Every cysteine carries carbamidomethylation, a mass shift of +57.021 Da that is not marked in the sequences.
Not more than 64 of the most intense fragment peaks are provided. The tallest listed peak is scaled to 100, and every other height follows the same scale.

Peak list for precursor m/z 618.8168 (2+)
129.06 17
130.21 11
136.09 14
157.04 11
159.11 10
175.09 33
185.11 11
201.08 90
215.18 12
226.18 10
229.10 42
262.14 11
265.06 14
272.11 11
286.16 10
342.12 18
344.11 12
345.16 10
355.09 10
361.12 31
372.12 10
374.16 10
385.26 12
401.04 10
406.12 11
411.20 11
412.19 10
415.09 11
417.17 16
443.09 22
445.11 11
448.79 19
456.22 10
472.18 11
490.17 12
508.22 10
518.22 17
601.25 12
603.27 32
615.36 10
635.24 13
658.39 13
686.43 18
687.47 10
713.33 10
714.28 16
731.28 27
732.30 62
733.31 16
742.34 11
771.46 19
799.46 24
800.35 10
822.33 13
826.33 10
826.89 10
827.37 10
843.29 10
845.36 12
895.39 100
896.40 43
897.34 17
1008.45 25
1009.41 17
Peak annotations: y1 +R (175.09), y2 +W (361.12), y3 +E (490.17), y4 +I (603.27), y5 +E (732.30), y6 +Y (895.39), y7 +L (1008.45), b2 +DL (229.10), b3 +L (342.12), y1-H2O (157.04), y2-NH3 (344.11), y3-H2O (472.18), y5-H2O (714.28), a2 (201.08), Y immonium (136.09), W immonium (159.11), y5 iso1 (733.31), y6 iso1 (896.40), y7 iso1 (1009.41)
Suggested sequence: DLLYEIEWR (99%)
Modifications: none
Error: +0.3 ppm
Share of listed intensity explained: 51%
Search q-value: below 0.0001
Observed mass: 1235.619 Da
Order taken from the database: D1-L2

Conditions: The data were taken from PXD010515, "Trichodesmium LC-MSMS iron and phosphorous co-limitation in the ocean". The sample was sourced from Trichodesmium erythraeum IMS101. The sample: strain: IMS101. The protease used was trypsin. Acquisition instrument: Orbitrap Fusion. Fragments were measured at unit resolution, so match them within 0.5 m/z.